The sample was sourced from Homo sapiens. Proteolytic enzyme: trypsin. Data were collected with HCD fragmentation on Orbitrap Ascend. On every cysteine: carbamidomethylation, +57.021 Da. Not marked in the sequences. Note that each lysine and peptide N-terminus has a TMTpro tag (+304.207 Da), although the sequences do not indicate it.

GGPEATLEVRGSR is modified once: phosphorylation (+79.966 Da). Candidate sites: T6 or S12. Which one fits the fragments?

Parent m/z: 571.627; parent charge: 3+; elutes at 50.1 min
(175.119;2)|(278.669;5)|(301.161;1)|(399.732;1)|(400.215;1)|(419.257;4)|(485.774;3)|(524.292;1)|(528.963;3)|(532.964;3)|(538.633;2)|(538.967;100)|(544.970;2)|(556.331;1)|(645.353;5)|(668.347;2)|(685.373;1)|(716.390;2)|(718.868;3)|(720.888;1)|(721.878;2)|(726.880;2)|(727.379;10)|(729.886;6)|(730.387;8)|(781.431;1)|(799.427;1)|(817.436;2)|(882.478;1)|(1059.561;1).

The site turns out to be S12: GGPEATLEVRGS[Phospho]R. When tested against b6 at 817.436 and b8 at 1059.561, the placement at S12 holds and the placement at T6 does not.

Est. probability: 99%
What each peak is: p-98^3 at 538.967; y5-98^2 at 278.669; b4 at 645.353; b2 at 419.257; y9-98^2 at 485.774; b5 at 716.390; b6 at 817.436; y1 at 175.119; b6-18 at 799.427; y6-98 at 685.373; y5-98 at 556.331; b8 at 1059.561; b12-98^2 at 720.888; y3-98 at 301.161; y7-98^2 at 399.732